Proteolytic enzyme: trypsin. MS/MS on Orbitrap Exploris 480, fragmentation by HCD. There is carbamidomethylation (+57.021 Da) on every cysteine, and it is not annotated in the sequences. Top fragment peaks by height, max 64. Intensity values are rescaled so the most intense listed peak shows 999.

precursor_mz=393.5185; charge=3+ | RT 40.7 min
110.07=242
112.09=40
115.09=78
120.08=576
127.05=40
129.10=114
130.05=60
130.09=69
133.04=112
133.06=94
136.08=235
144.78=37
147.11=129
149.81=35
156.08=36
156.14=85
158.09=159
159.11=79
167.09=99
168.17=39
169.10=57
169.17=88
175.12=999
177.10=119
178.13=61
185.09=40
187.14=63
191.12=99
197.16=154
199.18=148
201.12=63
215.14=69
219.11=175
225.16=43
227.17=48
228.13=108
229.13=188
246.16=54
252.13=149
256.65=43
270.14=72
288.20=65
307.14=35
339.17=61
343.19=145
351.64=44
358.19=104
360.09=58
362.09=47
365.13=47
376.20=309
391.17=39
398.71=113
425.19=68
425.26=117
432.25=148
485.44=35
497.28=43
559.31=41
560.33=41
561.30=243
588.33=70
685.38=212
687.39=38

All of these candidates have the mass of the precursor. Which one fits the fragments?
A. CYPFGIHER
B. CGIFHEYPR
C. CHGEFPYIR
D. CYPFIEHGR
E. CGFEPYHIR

Answer: E, CGFEPYHIR. Compare the matched b and y ions: 1 for A, 1 for B, 2 for C, 1 for D and 6 for E.

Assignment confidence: high, 99%
Interpreted peaks: immonium H at 110.07 | immonium R-NH3 at 112.09 | immonium F at 120.08 | a1 at 133.04 | immonium Y at 136.08 | y1-NH3 at 158.09 | y1 at 175.12 | y2 at 288.20 | y5^2 at 343.19 | y6-H2O^2 at 398.71 | y3 at 425.26 | y4 at 588.33 | y5 at 685.38